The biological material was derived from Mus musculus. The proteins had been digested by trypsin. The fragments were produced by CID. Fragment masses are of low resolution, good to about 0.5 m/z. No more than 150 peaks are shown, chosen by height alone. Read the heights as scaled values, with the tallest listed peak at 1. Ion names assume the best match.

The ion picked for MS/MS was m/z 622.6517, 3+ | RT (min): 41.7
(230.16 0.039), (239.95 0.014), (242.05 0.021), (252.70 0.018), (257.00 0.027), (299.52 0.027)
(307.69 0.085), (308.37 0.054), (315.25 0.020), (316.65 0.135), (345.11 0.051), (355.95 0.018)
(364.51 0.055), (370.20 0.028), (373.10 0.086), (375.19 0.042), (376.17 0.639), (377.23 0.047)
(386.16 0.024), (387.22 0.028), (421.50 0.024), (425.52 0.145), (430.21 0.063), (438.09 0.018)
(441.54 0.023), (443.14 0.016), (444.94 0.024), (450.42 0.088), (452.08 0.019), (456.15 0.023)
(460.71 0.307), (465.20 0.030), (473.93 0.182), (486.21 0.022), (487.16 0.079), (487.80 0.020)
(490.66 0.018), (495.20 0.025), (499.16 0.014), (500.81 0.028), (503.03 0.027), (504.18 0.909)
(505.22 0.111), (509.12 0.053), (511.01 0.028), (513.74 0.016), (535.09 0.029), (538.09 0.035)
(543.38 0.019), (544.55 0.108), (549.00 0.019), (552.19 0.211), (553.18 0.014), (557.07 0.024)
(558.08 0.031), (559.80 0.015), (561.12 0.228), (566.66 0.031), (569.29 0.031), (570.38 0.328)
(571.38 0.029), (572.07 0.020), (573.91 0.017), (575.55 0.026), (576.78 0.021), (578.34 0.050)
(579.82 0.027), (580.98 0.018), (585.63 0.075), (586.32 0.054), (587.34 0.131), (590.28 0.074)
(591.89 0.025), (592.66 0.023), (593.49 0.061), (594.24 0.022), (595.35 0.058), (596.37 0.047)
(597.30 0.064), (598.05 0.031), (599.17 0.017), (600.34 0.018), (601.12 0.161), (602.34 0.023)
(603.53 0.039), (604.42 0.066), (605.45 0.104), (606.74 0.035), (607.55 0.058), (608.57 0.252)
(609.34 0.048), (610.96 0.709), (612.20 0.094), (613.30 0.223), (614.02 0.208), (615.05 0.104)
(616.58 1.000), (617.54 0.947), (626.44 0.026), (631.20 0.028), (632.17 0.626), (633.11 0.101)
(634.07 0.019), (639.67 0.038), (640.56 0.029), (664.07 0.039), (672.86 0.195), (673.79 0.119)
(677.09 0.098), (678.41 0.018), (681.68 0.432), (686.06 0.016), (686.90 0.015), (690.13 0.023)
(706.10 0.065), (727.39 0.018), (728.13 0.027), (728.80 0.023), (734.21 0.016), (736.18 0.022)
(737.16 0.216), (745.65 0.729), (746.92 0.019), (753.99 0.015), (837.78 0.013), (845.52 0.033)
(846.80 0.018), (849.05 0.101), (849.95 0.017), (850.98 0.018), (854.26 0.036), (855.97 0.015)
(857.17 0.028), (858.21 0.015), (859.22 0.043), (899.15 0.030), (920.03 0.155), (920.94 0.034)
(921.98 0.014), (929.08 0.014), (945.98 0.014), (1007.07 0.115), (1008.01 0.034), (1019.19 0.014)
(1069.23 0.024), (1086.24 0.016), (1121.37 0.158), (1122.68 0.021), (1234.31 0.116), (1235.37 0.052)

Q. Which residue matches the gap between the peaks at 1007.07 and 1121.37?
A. The residue matching the gap of 114.30 is asparagine (N), residue mass 114.04.

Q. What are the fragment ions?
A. 376.17: y(1); 504.18: y(2); 632.17: y(3); 316.65: y(3)++; 373.10: y(4)++; 473.93: y(6)++; 345.11: b(1); 677.09: b(4); 849.05: b(6); 425.52: b(6)++; 460.71: b(7)++; 1007.07: b(8); 1121.37: b(9); 561.12: b(9)++; 1234.31: b(10); 681.68: b(11)++; 552.19: b(9)-H2O++; 608.57: b(10)-H2O++; 672.86: b(11)-H2O++; 745.65: b(12)++ or y(4); 616.58: p-H2O+++; 377.23: y(1) iso1; 505.22: y(2) iso1; 633.11: y(3) iso1; 849.95: b(6) iso1; 1008.01: b(8) iso1; 1235.37: b(10) iso1

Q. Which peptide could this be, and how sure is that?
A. [TMT6plex]-DM[Oxidation]GQGDASNLQQK[TMT6plex]
Certainty: confident, 99%
Runners-up: -

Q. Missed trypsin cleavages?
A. None were missed.

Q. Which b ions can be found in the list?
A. b1, b4, b6, b7, b8, b9, b10 and b11.